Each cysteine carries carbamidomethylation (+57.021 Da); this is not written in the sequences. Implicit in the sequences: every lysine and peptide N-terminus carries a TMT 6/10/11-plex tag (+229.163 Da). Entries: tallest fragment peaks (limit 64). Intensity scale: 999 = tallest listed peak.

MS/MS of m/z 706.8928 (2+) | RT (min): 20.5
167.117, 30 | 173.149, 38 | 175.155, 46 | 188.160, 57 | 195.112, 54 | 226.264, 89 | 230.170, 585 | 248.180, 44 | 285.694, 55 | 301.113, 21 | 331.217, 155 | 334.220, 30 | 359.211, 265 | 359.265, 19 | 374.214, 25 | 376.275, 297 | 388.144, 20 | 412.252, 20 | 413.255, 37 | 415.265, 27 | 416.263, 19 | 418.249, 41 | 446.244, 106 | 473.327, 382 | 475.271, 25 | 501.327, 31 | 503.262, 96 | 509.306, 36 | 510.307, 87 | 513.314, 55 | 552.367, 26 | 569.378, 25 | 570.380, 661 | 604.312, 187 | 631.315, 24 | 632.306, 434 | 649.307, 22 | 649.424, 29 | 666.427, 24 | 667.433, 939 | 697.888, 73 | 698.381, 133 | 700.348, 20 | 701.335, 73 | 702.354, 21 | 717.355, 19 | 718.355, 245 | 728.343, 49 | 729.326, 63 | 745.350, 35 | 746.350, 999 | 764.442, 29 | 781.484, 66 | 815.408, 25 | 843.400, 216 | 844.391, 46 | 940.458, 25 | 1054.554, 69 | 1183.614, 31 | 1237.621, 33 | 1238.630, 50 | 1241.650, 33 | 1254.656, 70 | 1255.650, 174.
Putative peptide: ESGENPPPK (99%)
PTMs: only the fixed ones | Molecular formula: C56[13C]8H103N13[15N]2O20 | Calculated mass: 1411.7713 Da | Bonds covered: 8 of 8 | Source protein: Chromosome-associated kinesin KIF4A (KIF4A, O95239) | Protein's organism: Homo sapiens | Residues the ladder does not order: none
Fragment assignments:
ion	m/z
internal-PP-CO	167.117
internal-PP	195.112
whole tag	230.170
internal-GEN	301.113
a(1)	331.217
y(4)++	334.220
b(1)	359.211
y(1)	376.275
internal-SGEN	388.144
a(2)	418.249
b(2)	446.244
y(2)	473.327
a(3)	475.271
b(3)	503.262
y(3)-H2O	552.367
y(3)	570.380
a(4)	604.312
b(4)	632.306
y(4)-H2O	649.424
y(4)	667.433
precursor-H2O++	697.888
precursor-NH3++	698.381
a(5)	718.355
b(5)-H2O	728.343
b(5)-NH3	729.326
b(5)	746.350
y(5)-NH3	764.442
a(6)	815.408
b(6)	843.400
b(7)	940.458

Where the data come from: Sample origin: Homo sapiens. Sample details: strain: SaOS-2; material: osteosarcoma cells; tmt mix: MST4 overexpression and empty vector control, three replicates each. Cleaved with trypsin. MS2 spectra: HCD, acquired on Orbitrap Fusion.